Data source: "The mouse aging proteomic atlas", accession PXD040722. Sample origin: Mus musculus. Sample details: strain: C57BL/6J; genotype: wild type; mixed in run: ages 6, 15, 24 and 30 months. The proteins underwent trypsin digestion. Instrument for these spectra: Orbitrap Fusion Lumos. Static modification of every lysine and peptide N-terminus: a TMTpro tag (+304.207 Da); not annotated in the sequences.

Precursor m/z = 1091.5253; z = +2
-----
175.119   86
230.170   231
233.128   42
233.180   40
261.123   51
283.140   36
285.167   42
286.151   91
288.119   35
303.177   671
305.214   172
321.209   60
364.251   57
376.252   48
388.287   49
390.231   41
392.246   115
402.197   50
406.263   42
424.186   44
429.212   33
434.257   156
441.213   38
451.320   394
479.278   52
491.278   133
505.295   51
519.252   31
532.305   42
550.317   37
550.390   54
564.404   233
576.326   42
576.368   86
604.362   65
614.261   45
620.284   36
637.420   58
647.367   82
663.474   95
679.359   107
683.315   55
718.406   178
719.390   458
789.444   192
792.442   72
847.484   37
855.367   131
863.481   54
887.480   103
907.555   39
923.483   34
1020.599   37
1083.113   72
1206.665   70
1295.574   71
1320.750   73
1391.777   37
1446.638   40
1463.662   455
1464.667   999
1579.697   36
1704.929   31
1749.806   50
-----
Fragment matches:
175.119: y1
285.167: y2-H2O
286.151: y2-NH3
303.177: y2
305.214: whole tag
406.263: a1
424.186: int PYY
429.212: int PAPY
434.257: b1
491.278: b2
519.252: y4
576.368: a3
604.362: b3
614.261: int PYYW(+3.99)
719.390: b4
855.367: y6-NH3
887.480: b6
1295.574: y9
1446.638: y11-NH3
1463.662: y11
Candidate sequences:
* EGIDPAPYYW(+3.99)YTDQR	85%
* anything else	15%
PTMs: oxidation to kynurenine on W10; Theoretical neutral mass: 2181.0339 Da; Precursor error: +1.0 ppm; Intensity explained: 41%; From protein: Asparagine--tRNA ligase, cytoplasmic (Nars1, Q8BP47); Organism: Mus musculus; Precursor neutral mass: 2181.036 Da; Residues the ladder does not order: P5-A6, P7-Y11, T12-D13